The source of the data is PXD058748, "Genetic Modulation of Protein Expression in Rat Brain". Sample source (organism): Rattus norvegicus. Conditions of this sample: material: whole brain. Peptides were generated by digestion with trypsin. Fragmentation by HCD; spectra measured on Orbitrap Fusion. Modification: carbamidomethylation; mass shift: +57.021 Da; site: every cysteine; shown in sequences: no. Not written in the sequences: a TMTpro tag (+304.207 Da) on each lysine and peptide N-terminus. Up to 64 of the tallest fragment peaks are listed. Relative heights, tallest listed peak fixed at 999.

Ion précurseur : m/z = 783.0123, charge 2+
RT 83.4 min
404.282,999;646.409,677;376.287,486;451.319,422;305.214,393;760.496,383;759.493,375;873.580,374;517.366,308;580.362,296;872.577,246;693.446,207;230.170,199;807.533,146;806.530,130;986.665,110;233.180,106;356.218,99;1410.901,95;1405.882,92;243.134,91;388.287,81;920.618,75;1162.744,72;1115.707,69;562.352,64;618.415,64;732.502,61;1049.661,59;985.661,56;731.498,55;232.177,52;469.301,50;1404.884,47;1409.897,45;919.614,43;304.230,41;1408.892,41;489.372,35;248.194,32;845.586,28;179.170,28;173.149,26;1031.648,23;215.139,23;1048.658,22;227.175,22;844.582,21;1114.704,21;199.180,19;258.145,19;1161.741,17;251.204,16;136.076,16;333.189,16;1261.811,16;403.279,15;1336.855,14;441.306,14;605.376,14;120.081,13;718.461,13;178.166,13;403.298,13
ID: VIEILIEK - moderate or VLELLLEK - very weak
The I/L forms fit the peaks equally well.
Labelled peaks (first sequence): y1 451.319; y2 580.362; y3 693.446; y4 806.530; y5 919.614; y6 1048.658; y7 1161.741; b1 404.282; b2 517.366; b3 646.409; b4 759.493; b5 872.577; b6 985.661; b7 1114.704; y2-H2O 562.352; a1 376.287; a2 489.372; a3 618.415; a4 731.498; a5 844.582; int IL-CO 199.180; int IE-CO 215.139; int IL 227.175; int IE 243.134; int IEI 356.218; int IEIL 469.301; tag ion 305.214